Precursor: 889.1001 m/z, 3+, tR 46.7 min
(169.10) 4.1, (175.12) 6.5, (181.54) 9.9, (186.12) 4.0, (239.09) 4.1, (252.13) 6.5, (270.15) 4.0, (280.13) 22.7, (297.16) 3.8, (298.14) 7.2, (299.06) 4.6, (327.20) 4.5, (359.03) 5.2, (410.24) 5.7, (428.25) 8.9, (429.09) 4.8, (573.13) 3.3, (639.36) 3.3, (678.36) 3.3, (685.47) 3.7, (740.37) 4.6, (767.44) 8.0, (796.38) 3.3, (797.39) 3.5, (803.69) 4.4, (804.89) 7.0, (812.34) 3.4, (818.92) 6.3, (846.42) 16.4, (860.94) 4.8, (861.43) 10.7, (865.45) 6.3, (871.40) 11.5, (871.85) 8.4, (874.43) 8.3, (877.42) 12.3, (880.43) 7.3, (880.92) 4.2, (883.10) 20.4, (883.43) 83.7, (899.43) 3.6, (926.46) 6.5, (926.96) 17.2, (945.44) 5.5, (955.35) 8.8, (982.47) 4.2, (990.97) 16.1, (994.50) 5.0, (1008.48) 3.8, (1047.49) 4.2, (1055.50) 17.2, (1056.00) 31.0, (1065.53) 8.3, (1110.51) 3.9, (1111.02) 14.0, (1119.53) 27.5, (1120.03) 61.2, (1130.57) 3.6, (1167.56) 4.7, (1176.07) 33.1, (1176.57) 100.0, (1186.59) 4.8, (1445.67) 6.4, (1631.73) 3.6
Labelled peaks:
y(1) +R 175.12
y(7) 865.45
y(8) +E 994.50
y(9) +A 1065.53
y(12)++ +REE 740.37
y(14)++ +LQ 860.94
y(15)++ +M 926.46
y(16)++ +E 990.97
y(17)++ +E 1055.50
y(18)++ +Q 1119.53
y(19)++ +L 1176.07
b(3) +EK(+57.02)L 428.25
b(7) 945.44
b(9) +LQ 1186.59
b(16)++ 1008.48
y(10)-H2O 1176.57
y(16)-NH3++ 982.47
y(18)-H2O++ 1110.51
y(18)-NH3++ 1111.02
y(19)-NH3++ 1167.56
b(2)-H2O 297.16
b(2)-NH3 298.14
b(3)-H2O 410.24
b(4)-NH3++ 270.15
b(6)-H2O 796.38
b(17)-H2O++ 1056.00
b(18)-H2O++ 1120.03
p-H2O+++ 883.10
p-NH3+++ 883.43
Potential peptides:
* EK(+57.02)LQEEMLQREEAENTLQSFR (0.60)
* E(+57.02)KLQEEMLQREEAENTLQSFR (0.05)
The fragments leave the site open.

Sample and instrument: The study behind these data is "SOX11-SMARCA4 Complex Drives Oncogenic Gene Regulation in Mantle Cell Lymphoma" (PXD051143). The sample is from Homo sapiens. Conditions of this sample: strain: JVM2; material: nuclear protein extract; genotype: BioID2 only (control); treatment: doxycycline 0.1 ug/mL and biotin 50 uM; time: 24 h; extract: streptavidin pull-down of biotinylated proteins. Peptides were generated by digestion with trypsin. Instrument used: Orbitrap Fusion Lumos. Fragmentation used: HCD.